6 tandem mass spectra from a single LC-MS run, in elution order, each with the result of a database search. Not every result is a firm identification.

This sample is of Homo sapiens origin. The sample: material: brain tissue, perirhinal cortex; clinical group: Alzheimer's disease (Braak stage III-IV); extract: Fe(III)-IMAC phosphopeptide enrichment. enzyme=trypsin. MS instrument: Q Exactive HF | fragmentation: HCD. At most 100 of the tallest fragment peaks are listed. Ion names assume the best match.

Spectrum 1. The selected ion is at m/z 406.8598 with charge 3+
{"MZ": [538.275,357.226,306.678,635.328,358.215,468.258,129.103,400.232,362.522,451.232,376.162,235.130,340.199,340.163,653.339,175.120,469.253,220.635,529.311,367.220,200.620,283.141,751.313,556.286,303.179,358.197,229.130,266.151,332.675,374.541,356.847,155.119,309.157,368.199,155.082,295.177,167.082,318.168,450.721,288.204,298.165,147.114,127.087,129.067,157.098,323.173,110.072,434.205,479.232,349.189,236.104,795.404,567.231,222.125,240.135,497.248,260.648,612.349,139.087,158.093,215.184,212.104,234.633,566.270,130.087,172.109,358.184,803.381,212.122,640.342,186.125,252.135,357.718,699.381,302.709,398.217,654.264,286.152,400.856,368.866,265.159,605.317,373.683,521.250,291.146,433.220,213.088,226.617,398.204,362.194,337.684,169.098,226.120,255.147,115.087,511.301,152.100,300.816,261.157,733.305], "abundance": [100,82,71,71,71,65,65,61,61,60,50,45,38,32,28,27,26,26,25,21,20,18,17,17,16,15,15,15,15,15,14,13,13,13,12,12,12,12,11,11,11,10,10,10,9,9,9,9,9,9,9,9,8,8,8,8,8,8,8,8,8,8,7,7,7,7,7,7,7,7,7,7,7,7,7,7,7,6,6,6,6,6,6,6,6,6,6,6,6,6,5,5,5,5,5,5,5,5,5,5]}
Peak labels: y(1)-NH3 (158.093) | b(2)-NH3 (169.098) | y(1) (175.120) | b(2) (186.125) | y(3)++ (200.620) | internal-GPG (212.104) | b(5)-NH3++ (226.120) | b(5)++ (234.633) | y(4)-H3PO4++ (235.130) | b(3)-NH3 (266.151) | internal-PGQ (283.141) | y(2)-NH3 (286.152) | y(2) (303.179) | b(4)-NH3 (323.173) | internal-GPGQ (340.163) | b(4) (340.199) | y(6)++ (376.162) | y(3) (400.232) | precursor-H2O+++ (400.856) | b(5)-NH3 (451.232) | b(5) (468.258) | y(4)-H3PO4 (469.253) | y(5)-H3PO4 (556.286) | y(4) (567.231) | y(6)-H3PO4 (653.339) | y(5) (654.264) | y(6)-H2O (733.305) | y(6) (751.313)
ID: KGPGQPSS(+79.97)PQR, probability 99%

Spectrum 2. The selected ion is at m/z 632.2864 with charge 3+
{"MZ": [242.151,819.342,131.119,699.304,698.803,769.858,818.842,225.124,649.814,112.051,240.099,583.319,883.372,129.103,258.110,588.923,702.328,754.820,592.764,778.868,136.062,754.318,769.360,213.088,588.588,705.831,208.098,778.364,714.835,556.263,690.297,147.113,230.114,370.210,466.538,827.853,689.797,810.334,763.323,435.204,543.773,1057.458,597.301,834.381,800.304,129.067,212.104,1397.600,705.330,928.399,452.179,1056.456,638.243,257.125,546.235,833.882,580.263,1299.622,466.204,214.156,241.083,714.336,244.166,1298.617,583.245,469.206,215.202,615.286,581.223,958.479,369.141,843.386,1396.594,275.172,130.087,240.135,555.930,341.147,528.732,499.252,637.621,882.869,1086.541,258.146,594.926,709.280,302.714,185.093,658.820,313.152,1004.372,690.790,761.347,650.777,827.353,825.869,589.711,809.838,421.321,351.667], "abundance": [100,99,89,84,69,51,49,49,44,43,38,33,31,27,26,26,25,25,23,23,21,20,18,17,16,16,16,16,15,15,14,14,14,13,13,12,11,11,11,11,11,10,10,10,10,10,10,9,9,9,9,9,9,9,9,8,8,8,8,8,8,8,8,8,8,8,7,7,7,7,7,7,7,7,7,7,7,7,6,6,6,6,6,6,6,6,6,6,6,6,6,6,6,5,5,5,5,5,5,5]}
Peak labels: y(1)-H2O (129.103) | y(1)-NH3 (130.087) | y(1) (147.113) | a(2) (214.156) | b(2)-NH3 (225.124) | b(2) (242.151) | internal-GAGA (257.125) | y(2)-NH3 (258.146) | y(2) (275.172) | internal-PDGA (341.147) | y(6)-H3PO4++ (351.667) | b(3) (370.210) | y(3) (435.204) | internal-PDGAGA (469.206) | b(4) (499.252) | y(9)++ (528.732) | y(11)-H3PO4++ (543.773) | y(11)++ (592.764) | y(13)-H3PO4++ (649.814) | y(13)-H2O++ (689.797) | y(13)-H2O++ M+1 (690.297) | y(13)++ (698.803) | y(13)++ M+1 (699.304) | y(6)-H3PO4 (702.328) | y(14)-H3PO4++ (714.336) | y(14)-H2O++ (754.318) | y(14)-H2O++ M+1 (754.820) | y(14)++ (763.323) | y(15)-H3PO4++ (778.364) | y(15)-H3PO4++ M+1 (778.868) | y(6) (800.304) | y(15)-NH3++ (818.842) | y(15)++ (827.353) | y(16)-NH3++ (882.869) | y(7) (928.399) | y(9)-H3PO4 (958.479) | y(9) (1056.456) | y(9) M+1 (1057.458) | y(11)-H3PO4 (1086.541) | y(13)-H3PO4 (1298.617) | y(13)-H3PO4 M+1 (1299.622) | y(13) (1396.594) | y(13) M+1 (1397.600)
ID: LQQEPDGAGAKS(+79.97)PTC(+57.02)QK, probability 65%; else LQQEPDGAGAKSPT(+79.97)C(+57.02)QK, probability 35%
Positional isomers that this scan does not fully resolve.

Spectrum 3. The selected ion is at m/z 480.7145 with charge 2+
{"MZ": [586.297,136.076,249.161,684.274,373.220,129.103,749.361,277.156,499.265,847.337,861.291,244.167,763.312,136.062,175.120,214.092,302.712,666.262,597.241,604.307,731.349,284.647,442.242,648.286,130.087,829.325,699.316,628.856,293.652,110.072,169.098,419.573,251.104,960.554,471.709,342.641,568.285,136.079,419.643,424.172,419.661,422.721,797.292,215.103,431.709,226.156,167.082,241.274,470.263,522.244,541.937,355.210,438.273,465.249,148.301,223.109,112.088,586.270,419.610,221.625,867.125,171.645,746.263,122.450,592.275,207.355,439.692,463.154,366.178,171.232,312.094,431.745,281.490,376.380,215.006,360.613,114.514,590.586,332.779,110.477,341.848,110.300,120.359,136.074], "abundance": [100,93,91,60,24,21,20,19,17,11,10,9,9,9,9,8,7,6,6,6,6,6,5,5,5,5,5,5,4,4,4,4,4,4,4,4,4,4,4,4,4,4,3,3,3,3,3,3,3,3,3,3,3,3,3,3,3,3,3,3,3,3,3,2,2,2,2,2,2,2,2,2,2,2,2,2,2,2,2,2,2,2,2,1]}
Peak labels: immonium R-NH3 (112.088) | immonium Y (136.076) | y(1) (175.120) | y(4)-H3PO4++ (221.625) | internal-YS-CO (223.109) | a(2) (249.161) | internal-YS (251.104) | b(2) (277.156) | y(6)-H3PO4++ (293.652) | y(6)++ (342.641) | y(3)-H2O (355.210) | y(3) (373.220) | y(7)++ (424.172) | y(4)-H3PO4 (442.242) | precursor-H2O++ (471.709) | y(5)-H3PO4 (499.265) | y(6)-H3PO4 (586.297) | y(5) (597.241) | y(6)-H2O (666.262) | y(6) (684.274) | y(7)-H3PO4 (749.361) | y(7)-H2O (829.325) | y(7) (847.337)
ID: LYSGS(+79.97)PTR, probability 99%

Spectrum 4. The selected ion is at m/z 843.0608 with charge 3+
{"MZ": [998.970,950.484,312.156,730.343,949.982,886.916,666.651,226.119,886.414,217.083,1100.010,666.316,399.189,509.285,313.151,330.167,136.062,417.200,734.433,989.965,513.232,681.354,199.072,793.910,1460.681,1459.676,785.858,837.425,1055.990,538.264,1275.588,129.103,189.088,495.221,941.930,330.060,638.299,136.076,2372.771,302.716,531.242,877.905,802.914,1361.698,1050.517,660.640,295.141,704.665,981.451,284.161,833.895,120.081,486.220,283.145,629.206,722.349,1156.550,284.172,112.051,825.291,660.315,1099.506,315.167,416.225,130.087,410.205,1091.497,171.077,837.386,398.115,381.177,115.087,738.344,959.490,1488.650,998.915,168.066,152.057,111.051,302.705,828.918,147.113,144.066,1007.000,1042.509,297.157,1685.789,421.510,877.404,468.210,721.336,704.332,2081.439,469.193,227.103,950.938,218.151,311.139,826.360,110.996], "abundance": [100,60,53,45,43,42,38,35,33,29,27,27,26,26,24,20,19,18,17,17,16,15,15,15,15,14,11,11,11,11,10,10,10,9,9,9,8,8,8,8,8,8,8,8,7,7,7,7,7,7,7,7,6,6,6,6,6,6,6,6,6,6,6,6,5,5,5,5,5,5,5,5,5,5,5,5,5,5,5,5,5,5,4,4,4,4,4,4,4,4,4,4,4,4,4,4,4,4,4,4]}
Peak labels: y(1)-H2O (129.103) | y(1)-NH3 (130.087) | immonium Y (136.076) | y(1) (147.113) | a(2) (189.088) | b(2)-H2O (199.072) | b(2) (217.083) | internal-PQ (226.119) | y(2) (284.172) | internal-PQS-H2O (295.141) | internal-LSN-H2O (297.157) | b(3)-H2O (312.156) | internal-PQS (313.151) | internal-LSN (315.167) | b(3) (330.167) | b(4)-H2O (399.189) | internal-PQSP (410.205) | b(4) (417.200) | y(4) (509.285) | b(5)-H2O (513.232) | b(5) (531.242) | internal-PQSPQ (538.264) | y(10)++ (638.299) | y(12)-H3PO4++ (681.354) | y(12)-H2O++ (721.336) | y(12)++ (730.343) | y(6) (734.433) | b(7)-H2O (738.344) | y(13)-NH3++ (785.858) | y(14)-H3PO4++ (793.910) | b(8)-NH3 (826.360) | y(14)-H2O++ (833.895) | precursor-NH3+++ (837.386) | y(15)-H3PO4++ (837.425) | y(15)-H2O++ (877.404) | y(15)-NH3++ (877.905) | y(15)++ (886.414) | y(15)++ M+1 (886.916) | y(16)-NH3++ (941.930) | y(17)-H3PO4++ (949.982) | y(17)-H3PO4++ M+1 (950.484) | y(17)-H2O++ (989.965) | y(17)++ (998.970) | y(18)-H3PO4++ (1007.000) | y(19)-H3PO4++ (1050.517) | y(18)++ (1055.990) | y(19)++ (1099.506) | y(10) (1275.588) | y(12)-H3PO4 (1361.698) | y(12) (1459.676) | y(12) M+1 (1460.681)
ID: DTLSNPQSPQPSPYNS(+79.97)PKPQHK, probability 99%

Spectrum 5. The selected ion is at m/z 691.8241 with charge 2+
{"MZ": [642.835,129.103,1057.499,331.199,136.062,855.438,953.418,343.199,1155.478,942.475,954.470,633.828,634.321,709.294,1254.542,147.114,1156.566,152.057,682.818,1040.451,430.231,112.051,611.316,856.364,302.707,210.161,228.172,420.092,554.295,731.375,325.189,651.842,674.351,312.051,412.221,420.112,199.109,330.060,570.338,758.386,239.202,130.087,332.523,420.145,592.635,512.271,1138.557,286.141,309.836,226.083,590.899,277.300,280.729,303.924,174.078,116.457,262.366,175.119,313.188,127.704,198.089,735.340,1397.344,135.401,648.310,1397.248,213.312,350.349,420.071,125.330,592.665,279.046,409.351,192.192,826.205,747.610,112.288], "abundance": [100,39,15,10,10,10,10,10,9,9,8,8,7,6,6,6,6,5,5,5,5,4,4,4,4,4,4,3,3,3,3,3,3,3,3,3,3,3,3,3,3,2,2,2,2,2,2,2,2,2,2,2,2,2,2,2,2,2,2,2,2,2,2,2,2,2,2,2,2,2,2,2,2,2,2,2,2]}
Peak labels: y(1)-H2O (129.103) | y(1)-NH3 (130.087) | y(1) (147.114) | b(2)-H2O (210.161) | b(2) (228.172) | y(3)-H2O (313.188) | b(3)-H2O (325.189) | y(3) (331.199) | b(3) (343.199) | b(4)-H2O (412.221) | b(4) (430.231) | y(6)-H3PO4 (554.295) | y(7)-H3PO4 (611.316) | precursor-H3PO4++ (642.835) | b(6) (674.351) | precursor-H2O++ (682.818) | y(7) (709.294) | b(7) (731.375) | y(8)-H3PO4 (758.386) | y(9)-H3PO4 (855.438) | y(8) (856.364) | y(10)-H3PO4 (942.475) | y(9) (953.418) | b(10)-H3PO4 (954.470) | y(10) (1040.451) | y(11)-H3PO4 (1057.499) | b(12)-H3PO4 (1138.557) | y(11) (1155.478) | y(12)-H3PO4 (1156.566) | y(12) (1254.542)
ID: KVDSPFGPGS(+79.97)PSK, probability 99%

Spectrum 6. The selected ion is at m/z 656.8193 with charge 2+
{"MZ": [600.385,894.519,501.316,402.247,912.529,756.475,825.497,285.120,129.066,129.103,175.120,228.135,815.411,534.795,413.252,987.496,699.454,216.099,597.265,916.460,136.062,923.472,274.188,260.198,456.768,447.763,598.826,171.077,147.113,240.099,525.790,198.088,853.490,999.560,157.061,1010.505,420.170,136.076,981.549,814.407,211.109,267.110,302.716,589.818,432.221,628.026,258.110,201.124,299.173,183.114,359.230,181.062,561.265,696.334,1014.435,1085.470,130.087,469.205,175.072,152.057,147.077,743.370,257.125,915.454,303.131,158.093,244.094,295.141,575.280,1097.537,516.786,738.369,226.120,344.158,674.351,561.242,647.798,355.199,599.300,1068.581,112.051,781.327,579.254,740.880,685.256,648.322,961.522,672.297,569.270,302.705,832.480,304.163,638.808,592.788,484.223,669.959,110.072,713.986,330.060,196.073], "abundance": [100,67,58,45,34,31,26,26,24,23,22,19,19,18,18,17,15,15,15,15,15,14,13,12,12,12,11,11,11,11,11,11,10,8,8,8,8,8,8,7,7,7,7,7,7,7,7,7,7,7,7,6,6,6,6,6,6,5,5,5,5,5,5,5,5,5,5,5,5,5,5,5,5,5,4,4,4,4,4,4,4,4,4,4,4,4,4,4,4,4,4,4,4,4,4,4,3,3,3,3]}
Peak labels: b(2) (129.066) | internal-SS-CO (147.077) | internal-SS-H2O (157.061) | y(1)-NH3 (158.093) | internal-SS (175.072) | y(1) (175.120) | b(3)-H2O (198.088) | b(3) (216.099) | internal-VQ (228.135) | y(2) (274.188) | b(4)-H2O (285.120) | b(4) (303.131) | y(3) (402.247) | y(8)-H3PO4++ (413.252) | y(9)-H3PO4++ (456.768) | y(4) (501.316) | y(11)++ (592.788) | y(5) (600.385) | y(6) (699.454) | y(7) (756.475) | y(8)-H3PO4 (825.497) | y(9)-H3PO4 (912.529) | y(8) (923.472) | y(10)-H3PO4 (999.560) | y(9) (1010.505) | y(10) (1097.537)
ID: GASSSS(+79.97)GVVVQVR, probability 99%